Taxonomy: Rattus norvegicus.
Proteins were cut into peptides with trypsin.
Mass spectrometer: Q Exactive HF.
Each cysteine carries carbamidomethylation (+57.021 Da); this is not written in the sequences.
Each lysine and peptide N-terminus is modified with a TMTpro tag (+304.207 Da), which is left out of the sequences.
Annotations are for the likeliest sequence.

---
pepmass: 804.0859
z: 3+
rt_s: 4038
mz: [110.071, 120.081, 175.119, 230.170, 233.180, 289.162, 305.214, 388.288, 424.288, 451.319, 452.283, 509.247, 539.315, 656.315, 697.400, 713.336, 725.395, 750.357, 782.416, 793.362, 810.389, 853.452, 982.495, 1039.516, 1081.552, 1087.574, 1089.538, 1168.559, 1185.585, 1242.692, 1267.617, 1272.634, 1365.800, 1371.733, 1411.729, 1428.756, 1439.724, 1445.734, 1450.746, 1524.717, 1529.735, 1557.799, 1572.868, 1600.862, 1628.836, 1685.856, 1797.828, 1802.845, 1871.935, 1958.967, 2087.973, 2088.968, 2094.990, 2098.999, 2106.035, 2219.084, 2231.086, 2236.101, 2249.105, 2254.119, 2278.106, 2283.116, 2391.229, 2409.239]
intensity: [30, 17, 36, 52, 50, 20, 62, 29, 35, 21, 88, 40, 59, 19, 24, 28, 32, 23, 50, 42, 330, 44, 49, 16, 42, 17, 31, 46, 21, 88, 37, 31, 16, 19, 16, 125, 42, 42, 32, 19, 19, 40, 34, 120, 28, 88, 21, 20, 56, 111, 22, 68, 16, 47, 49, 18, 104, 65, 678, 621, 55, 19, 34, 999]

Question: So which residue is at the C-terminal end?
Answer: Residue: arginine (R).

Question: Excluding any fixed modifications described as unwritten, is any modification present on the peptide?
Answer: Yes. To report: deamidation on Q8.

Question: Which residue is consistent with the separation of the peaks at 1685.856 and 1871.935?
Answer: The peaks are 186.079 apart, matching tryptophan (W) with residue mass 186.079.

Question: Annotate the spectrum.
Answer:
| m/z | ion |
|---|---|
| 175.119 | y1+ +R |
| 289.162 | y3+ +GG |
| 509.247 | y5+ +GY |
| 656.315 | y6+ +F |
| 713.336 | y7+ +G |
| 810.389 | y8+ +P |
| 1242.692 | y9+ +K |
| 1371.733 | y10+ +Q(+0.98) |
| 1428.756 | y11+ +G |
| 1557.799 | y12+ +E |
| 1628.836 | y13+ +A |
| 1685.856 | y14+ +G |
| 1871.935 | y15+ +W |
| 1958.967 | y16+ +S |
| 452.283 | b1+ +F |
| 539.315 | b2+ +S |
| 725.395 | b3+ +W |
| 782.416 | b4+ +G |
| 853.452 | b5+ +A |
| 982.495 | b6+ +E |
| 1039.516 | b7+ +G |
| 1168.559 | b8+ +Q(+0.98) |
| 1600.862 | b9+ +K |
| 793.362 | y8-NH3+ |
| 1411.729 | y11-NH3+ |
| 1081.552 | b15-NH3++ |
| 424.288 | a1+ |
| 697.400 | a3+ |
| 1572.868 | a9+ |
| 120.081 | imm. F |
| 305.214 | tag ion |

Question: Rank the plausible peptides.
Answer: FSWGAEGQ(+0.98)KPGFGYGGR
Match confidence: secure

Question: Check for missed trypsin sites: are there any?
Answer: Zero missed sites.

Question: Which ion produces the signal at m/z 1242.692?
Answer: Identity of m/z 1242.692: y9+ - the last 9 residues (KPGFGYGGR), charge 1+.

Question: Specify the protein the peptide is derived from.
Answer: Myelin basic protein (Mbp, P02688), residues 138 to 154.

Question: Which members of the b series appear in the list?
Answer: b1, b2, b3, b4, b5, b6, b7, b8 and b9.